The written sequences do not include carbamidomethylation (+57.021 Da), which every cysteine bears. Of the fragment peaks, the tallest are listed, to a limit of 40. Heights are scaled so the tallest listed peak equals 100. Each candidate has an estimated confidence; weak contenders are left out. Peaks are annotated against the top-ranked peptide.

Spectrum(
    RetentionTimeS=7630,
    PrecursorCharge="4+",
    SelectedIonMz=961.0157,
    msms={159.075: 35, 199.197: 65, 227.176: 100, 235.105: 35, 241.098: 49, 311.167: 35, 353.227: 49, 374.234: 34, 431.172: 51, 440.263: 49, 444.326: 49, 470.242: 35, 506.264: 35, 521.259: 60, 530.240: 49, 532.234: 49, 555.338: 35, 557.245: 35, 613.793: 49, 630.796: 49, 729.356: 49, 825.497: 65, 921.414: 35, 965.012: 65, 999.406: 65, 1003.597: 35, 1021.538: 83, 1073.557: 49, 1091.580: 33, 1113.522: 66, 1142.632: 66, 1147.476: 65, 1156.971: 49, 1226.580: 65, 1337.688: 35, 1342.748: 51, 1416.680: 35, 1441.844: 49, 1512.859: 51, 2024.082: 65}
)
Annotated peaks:
b2	227.176
y4	444.326
y18(2+)	965.012
y19(2+)	1021.538
b20-H2O(2+)	1091.580
y12	1342.748
y13	1441.844
y14	1512.859
y19-H2O	2024.082
Proposed peptides:
* IIFPTADDKDQELITVIGTEEAVAEAQKELEALIK [possible]
Neutral mass: 3840.034 Da

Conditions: The analysed material came from Cyprinus carpio. The study examines how common carp skin mucus proteins change after exposure to the ciliate parasite Ichthyophthirius multifiliis. Fish were exposed by cohabitation with naturally infected gourami, and their skin mucus was sampled at 1 and 9 days post-exposure, alongside non-exposed controls (3 fish per group). Conditions of this sample: material: skin mucus; treatment: Ichthyophthirius multifiliis exposure by cohabitation; time: 9 days post-exposure; group: exposed 9 days. Proteolysis: trypsin. Data were collected on TripleTOF 5600.